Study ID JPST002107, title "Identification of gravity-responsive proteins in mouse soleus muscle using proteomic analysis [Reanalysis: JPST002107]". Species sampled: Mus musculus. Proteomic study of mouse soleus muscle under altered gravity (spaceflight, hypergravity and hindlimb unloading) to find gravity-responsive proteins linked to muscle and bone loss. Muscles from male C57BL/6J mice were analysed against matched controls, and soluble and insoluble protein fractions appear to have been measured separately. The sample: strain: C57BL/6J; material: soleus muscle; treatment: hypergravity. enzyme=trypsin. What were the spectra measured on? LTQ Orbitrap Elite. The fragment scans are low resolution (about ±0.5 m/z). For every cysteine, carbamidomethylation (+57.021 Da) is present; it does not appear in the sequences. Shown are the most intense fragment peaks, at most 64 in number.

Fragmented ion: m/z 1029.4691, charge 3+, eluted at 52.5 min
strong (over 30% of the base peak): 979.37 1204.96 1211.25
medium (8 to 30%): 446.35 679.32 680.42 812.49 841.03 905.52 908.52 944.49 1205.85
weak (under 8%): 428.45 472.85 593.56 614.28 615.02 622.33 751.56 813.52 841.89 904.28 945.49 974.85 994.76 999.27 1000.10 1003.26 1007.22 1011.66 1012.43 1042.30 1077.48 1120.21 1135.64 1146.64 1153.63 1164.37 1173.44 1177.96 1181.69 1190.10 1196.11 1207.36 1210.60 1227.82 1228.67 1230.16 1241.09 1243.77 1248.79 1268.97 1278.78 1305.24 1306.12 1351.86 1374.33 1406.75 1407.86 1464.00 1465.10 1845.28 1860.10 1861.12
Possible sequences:
  GLP[Oxidation]GPP[Oxidation]GAP[Oxidation]GPQGFQGP[Oxidation]PGEPGEP[Oxidation]GGSGPM[Oxidation]GPR (0.15)
  GLP[Oxidation]GPP[Oxidation]GAP[Oxidation]GPQGFQGPP[Oxidation]GEPGEPGGSGP[Oxidation]M[Oxidation]GPR (0.15)
The doubt is over which residue is modified.
Observed mass: 3085.385 Da
Assignments, assuming the first: 944.49 y10 | 472.85 y10^2 | 614.28 y13^2 +PGE | 812.49 y17^2 | 841.03 y18^2 +G | 1007.22 y21^2 +GFQ | 1204.96 y25^2 | 1268.97 y27^2 +GA | 679.32 b8 | 1278.78 b14 | 1406.75 b15 +Q | 1860.10 b20 | 979.37 b21^2 +P | 1306.12 b29^2 | 1210.60 y13-NH3 | 1248.79 b28-H2O^2 | 945.49 y10 iso1 | 1407.86 b15 iso1 | 1861.12 b20 iso1